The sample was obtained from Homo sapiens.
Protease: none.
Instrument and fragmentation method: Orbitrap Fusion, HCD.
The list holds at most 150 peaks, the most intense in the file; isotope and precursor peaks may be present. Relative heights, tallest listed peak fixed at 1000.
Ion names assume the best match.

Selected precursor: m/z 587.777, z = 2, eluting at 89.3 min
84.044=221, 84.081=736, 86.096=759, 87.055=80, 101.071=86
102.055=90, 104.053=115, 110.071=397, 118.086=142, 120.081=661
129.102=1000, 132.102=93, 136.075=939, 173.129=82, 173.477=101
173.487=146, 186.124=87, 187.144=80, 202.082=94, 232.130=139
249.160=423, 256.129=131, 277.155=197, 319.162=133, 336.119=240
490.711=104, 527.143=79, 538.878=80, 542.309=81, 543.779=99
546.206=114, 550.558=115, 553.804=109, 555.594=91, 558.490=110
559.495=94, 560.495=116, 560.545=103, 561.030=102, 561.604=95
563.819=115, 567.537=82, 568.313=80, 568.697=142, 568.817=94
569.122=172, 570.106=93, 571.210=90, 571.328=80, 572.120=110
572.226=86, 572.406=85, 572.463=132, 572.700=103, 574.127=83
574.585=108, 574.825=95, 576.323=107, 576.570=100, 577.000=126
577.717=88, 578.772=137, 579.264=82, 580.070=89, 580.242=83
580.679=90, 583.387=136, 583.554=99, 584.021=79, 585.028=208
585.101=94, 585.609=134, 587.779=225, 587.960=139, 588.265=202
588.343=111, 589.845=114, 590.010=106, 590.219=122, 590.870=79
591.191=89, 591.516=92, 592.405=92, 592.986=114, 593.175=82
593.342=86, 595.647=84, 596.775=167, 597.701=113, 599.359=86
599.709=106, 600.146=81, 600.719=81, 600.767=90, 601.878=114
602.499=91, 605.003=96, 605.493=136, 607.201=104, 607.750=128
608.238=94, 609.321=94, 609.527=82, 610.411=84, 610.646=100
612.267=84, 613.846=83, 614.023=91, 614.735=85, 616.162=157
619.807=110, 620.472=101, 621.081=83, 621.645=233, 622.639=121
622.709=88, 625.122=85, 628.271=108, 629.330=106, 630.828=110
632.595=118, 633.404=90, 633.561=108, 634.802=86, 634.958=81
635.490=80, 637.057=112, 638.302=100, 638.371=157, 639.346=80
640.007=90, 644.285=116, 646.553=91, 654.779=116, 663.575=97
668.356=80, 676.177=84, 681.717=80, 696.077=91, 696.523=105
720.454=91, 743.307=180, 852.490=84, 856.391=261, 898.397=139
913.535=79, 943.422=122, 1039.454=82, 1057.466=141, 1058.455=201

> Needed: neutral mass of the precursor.
In daltons, 1173.539, from (m/z − 1.00728) × 2.

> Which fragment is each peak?
m/z 86.096: imm L/I
m/z 87.055: imm N
m/z 104.053: imm M
m/z 118.086: y1
m/z 136.075: imm Y
m/z 232.130: y2
m/z 249.160: a2
m/z 277.155: b2
m/z 319.162: y3
m/z 336.119: int YGD
m/z 578.772: p-H2O^2
m/z 579.264: p-NH3^2
m/z 587.779: p^2
m/z 612.267: b5
m/z 743.307: b6
m/z 856.391: b7
m/z 898.397: y8
m/z 943.422: b8
m/z 1039.454: b9-H2O
m/z 1057.466: b9

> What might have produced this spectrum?
- YIYGDMLSNV | 99%

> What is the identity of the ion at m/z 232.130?
m/z 232.130 is labelled y2, which refers to the last 2 residues (NV), charge 1+.

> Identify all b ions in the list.
b2, b5, b6, b7, b8 and b9.